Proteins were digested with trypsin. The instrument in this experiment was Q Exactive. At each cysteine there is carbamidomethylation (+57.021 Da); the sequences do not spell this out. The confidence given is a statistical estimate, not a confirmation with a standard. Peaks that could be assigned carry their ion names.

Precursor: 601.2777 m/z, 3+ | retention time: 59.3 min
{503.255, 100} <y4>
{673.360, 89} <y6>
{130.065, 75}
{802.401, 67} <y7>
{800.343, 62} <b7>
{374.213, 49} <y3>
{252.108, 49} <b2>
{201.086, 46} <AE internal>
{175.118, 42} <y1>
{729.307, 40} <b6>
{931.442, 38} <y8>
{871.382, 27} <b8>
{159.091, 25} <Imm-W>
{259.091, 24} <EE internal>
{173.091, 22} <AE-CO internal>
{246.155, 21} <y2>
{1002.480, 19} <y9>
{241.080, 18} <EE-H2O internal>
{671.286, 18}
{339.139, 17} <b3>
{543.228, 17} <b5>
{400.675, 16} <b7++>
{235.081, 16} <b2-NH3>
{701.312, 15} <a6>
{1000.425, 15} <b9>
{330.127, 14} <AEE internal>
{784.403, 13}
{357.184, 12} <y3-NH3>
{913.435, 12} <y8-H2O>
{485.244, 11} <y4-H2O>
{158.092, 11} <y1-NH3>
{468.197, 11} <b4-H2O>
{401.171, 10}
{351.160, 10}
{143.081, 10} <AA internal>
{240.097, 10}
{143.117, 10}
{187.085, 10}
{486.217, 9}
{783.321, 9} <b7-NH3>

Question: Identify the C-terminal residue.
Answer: Arginine, i.e. R.

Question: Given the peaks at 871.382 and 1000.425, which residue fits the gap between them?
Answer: The interval measures 129.043 and matches glutamate (E), residue mass 129.043.

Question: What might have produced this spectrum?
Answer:
- NHSFGWAAEEAVEQAR [0.99]

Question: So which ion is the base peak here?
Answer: The ion at m/z 503.255 is y4, corresponding to the last 4 residues (EQAR), charge 1+.

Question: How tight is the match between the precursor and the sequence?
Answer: m/z (calc) = 601.2799; error = -3.7 ppm.

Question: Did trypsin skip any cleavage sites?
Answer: No, none.

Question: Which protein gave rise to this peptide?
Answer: Cysteine desulfurase IscS (iscS, A0A0K2GIC1), residues 38 to 53.